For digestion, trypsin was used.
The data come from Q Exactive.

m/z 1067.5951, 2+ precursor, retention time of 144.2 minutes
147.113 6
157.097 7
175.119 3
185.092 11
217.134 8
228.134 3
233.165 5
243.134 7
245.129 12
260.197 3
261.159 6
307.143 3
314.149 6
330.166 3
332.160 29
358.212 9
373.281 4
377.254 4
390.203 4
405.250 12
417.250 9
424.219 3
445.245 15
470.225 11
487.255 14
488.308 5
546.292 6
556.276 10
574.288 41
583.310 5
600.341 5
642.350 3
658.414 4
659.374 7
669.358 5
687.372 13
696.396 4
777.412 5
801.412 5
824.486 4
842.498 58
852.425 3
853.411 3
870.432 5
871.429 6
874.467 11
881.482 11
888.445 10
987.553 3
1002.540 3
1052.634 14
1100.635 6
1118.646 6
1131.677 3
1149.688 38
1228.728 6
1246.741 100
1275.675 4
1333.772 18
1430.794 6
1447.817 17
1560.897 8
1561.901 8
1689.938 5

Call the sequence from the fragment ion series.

The uncharged mass of the precursor at m/z 1067.5951 (2+) is 2133.176 Da.

y ladder, starting at 19.018 for water plus a proton, read from the C-terminus:
y1 147.113: +128.095 = K
y2 260.197: +113.084 = L/I
y3 373.281: +113.084 = L/I
y4 488.308: +115.027 = D
y6 658.414: +170.106 = perhaps A + V, or G + L/I (order unknown)
y8 842.498: +184.084 = perhaps P + S (order unknown)
y10 1052.634: +210.136 = perhaps L/I + P (order unknown)
y11 1149.688: +97.054 = P
y12 1246.741: +97.053 = P
y13 1333.772: +87.031 = S
y14 1447.817: +114.045 = N
y15 1560.897: +113.080 = L/I
y16 1689.938: +129.041 = E
Beyond the last y ion, up to the whole peptide (MH+): 444.24 = an unassigned stretch

Starting from a proton (1.007), the b series reads from the N-terminus:
b2 185.092: +184.085 = perhaps P + S (order unknown)
b3 332.160: +147.068 = F
b4 445.245: +113.085 = L/I
b5 574.288: +129.043 = E
b6 687.372: +113.084 = L/I
b7 801.412: +114.040 = N
b8 888.445: +87.033 = S

Combined: [184.085 Da]FLELNSPP[210.136 Da][184.084 Da][170.106 Da]DLLK. These steps give only the mass of each gap. L = Leu or Ile.

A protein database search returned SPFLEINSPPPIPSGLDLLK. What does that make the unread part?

- SP: calculated 184.085, observed 184.085
- PI: calculated 210.137, observed 210.136
- PS: calculated 184.085, observed 184.084
- GL: calculated 170.106, observed 170.106
The peptide's calculated mass is 2133.172 Da.

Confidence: 99%
Matched peaks: y(1) (147.113), a(2) (157.097), b(2) (185.092), int PF-CO (217.134), int IN (228.134), int FL-CO (233.165), int LE (243.134), int PF (245.129), y(2) (260.197), int FL (261.159), b(3)-H2O (314.149), b(3) (332.160), int PFL (358.212), y(3) (373.281), int FLE (390.203), int PPPI (405.250), a(4) (417.250), b(4) (445.245), int PSGLD (470.225), int PFLE (487.255), y(4) (488.308), a(5) (546.292), b(5)-H2O (556.276), b(5) (574.288), int PSGLDL (583.310), int PFLEI (600.341), y(6) (658.414), a(6) (659.374), b(6)-H2O (669.358), b(6) (687.372), b(7) (801.412), y(8)-H2O (824.486), y(8) (842.498), b(8)-H2O (870.432), b(8)-H2O isotope (871.429), b(8) (888.445), y(10) (1052.634), y(11)-H2O (1131.677), y(11) (1149.688), y(12)-H2O (1228.728), y(12) (1246.741), y(13) (1333.772), y(14)-NH3 (1430.794), y(14) (1447.817), y(15) (1560.897), y(15) isotope (1561.901), y(16) (1689.938)